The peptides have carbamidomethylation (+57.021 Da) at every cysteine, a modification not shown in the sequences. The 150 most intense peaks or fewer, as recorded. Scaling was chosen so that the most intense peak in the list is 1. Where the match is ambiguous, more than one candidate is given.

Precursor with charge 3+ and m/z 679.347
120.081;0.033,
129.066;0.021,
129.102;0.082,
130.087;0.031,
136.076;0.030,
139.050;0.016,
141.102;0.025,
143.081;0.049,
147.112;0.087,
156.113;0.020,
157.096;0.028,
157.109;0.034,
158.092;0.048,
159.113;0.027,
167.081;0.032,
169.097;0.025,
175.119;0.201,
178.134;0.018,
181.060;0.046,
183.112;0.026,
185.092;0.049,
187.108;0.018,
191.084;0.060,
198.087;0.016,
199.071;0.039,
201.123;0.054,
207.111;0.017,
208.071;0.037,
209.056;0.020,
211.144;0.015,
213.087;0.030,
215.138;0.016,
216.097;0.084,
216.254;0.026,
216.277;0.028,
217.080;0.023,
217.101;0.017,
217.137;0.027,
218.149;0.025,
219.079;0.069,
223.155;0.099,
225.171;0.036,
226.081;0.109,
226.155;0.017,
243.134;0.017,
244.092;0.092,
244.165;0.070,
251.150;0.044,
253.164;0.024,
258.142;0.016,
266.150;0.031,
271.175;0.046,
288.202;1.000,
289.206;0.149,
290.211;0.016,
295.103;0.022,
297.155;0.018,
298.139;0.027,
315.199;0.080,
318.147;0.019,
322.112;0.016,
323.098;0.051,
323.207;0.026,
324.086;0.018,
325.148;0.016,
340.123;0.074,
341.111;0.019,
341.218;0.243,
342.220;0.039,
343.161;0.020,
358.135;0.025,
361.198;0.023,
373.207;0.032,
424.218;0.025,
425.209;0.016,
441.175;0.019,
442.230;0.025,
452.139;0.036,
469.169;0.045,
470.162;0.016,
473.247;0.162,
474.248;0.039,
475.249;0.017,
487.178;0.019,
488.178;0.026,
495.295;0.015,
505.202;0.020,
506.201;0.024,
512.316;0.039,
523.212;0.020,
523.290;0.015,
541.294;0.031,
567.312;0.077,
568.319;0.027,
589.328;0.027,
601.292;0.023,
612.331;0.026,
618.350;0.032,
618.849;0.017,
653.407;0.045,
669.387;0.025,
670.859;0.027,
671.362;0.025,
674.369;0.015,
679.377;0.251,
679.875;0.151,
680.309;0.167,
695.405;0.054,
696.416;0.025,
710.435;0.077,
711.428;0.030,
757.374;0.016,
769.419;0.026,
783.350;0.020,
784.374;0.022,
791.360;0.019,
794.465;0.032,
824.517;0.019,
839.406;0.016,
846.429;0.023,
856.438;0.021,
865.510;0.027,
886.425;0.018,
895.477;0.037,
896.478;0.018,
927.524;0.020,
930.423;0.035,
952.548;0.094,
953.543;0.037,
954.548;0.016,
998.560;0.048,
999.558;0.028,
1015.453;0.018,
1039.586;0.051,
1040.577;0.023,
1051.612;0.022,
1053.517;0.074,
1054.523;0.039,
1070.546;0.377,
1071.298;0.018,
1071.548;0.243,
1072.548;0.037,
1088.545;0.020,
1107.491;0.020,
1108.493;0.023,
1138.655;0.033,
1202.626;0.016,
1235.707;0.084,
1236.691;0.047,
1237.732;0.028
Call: ENNEVSQPSVSAVKPEPPK, 0.99
Modifications: none
Elemental formula: C87H142N24O32
Cleavages seen: 14 of 18
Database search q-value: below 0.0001
Protein match: Lipoprotein (PMI1873, B4EZW1)
Taxon: Proteus mirabilis
Order not fixed by the main ion series: E1-N2, V5-Q7, P15-E16
Peak identities: 341.218 -> y3; 226.081 -> b2-H2O; 952.548 -> y9; 244.092 -> b2; 147.112 -> y1; 216.097 -> a2; 1235.707 -> y12; 129.102 -> y1-H2O; 567.312 -> y5; 340.123 -> b3-H2O; 244.165 -> y2; 695.405 -> y6; 469.169 -> b4-H2O; 342.220 -> y3 13C; 953.543 -> y9 13C; 1138.655 -> y11; 794.465 -> y7; 618.350 -> y12^2+; 130.087 -> y1-NH3; 541.294 -> internal PSVSAV; 865.510 -> y8; 568.319 -> y5 13C; 323.207 -> y3-H2O; 442.230 -> internal PSVSA; 358.135 -> b3; 1051.612 -> y10; 343.161 -> internal NEV; 341.111 -> b3-NH3; 487.178 -> b4; 618.849 -> y12^2+ 13C; 226.155 -> y2-H2O; 325.148 -> internal NEV-H2O; 954.548 -> y9 13C2; 839.406 -> b16-H2O^2+
Likely co-fragmented peptide: RIIEQESVDLR, charge 2, m/z 679.38; its peaks: 175.119 -> y1; 288.202 -> y2; 512.316 -> b4; 589.328 -> y5; 769.419 -> b6; 846.429 -> y7; 1070.546 -> b9

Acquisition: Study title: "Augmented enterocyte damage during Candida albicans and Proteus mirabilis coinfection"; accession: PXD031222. Organisms in this study: Candida albicans and Proteus mirabilis HI4320. Pellets were bead-beaten in SDS lysis buffer; supernatants were concentrated on C4 SPE. Proteins were reduced, alkylated, acetone-precipitated and digested with trypsin/LysC. Nano-LC on a 50 cm C18 column, positive ESI, Q Exactive HF data-dependent Top15 HCD, label-free. Sample details: strain: HI4320; medium: KBM cell culture medium; treatment: none (unconditioned medium); time: 5 h. Enzyme used for proteolysis: trypsin. Spectra were acquired on Q Exactive HF.